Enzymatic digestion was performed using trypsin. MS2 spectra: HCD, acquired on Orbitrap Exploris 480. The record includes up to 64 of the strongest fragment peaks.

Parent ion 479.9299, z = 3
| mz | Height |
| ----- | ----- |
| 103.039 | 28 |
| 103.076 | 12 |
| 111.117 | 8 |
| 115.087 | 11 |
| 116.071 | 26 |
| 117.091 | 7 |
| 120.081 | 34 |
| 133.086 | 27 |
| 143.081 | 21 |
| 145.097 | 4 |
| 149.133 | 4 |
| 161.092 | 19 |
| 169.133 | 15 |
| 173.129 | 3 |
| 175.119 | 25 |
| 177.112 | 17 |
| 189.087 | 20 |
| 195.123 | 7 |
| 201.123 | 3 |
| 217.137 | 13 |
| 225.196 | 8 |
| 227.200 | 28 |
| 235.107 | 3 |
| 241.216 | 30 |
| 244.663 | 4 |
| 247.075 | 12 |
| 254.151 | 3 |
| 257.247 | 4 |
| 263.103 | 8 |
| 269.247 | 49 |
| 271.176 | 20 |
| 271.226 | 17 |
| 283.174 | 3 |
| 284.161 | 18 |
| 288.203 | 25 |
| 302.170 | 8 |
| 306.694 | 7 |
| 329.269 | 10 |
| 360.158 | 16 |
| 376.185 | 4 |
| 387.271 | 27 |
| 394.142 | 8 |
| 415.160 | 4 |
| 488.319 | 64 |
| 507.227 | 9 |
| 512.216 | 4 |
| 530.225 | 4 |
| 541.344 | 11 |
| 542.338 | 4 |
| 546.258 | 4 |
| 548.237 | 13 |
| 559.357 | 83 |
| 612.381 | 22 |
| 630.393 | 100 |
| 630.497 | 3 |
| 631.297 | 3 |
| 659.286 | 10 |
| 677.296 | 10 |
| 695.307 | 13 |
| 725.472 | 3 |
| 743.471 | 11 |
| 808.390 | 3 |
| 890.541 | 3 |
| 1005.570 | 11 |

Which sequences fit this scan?
1. STLMDFLAATVLR: 0.99

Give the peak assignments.
  630.393 y6
  559.357 y5
  488.319 y4
  120.081 immonium F
  387.271 y3
  288.203 y2
  175.119 y1
  612.381 y6-H2O
  143.081 int. AA
  189.087 b2
  271.176 y2-NH3
  161.092 a2
  284.161 b3-H2O
  360.158 int. LMD
  548.237 b5
  695.307 b6
  247.075 int. MD
  743.471 y7
  1005.570 y9
  541.344 y5-H2O
  115.087 int. AA-CO
  677.296 b6-H2O
  507.227 int. LMDF
  302.170 b3
  394.142 int. MDF
  263.103 int. DF
  306.694 y6-H2O^2
  376.185 int. DFL
  244.663 y4^2
  530.225 b5-H2O
  890.541 y8
  235.107 int. DF-CO
  725.472 y7-H2O
  201.123 int. TV
  808.390 b7
  173.129 int. TV-CO